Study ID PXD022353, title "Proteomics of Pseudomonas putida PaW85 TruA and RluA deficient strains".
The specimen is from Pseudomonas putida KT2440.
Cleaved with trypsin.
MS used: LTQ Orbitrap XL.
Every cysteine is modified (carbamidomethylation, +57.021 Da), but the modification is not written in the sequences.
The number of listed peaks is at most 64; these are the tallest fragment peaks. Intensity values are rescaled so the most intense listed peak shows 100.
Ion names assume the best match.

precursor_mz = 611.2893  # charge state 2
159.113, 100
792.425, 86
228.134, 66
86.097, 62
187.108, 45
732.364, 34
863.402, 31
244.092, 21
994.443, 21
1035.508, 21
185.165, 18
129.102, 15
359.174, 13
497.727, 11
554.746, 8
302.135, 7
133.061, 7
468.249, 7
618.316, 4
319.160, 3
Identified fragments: y5 618.316; y6 732.364; y7 863.402; y8 994.443; y8^2 497.727; y9^2 554.746; b2 228.134; b3 359.174; y1-H2O 129.102; Imm-L/I 86.097
Peptide matches: {"LNMMNAEDRK": "very high, 99%"}
Precursor error: -0.1 ppm; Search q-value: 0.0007; Protein: Probable Fe(2+)-trafficking protein (PP_0285, Q88R49); Location: 55-64; Neutral mass: 1220.564 Da; Order not fixed by the main ion series: A6-K10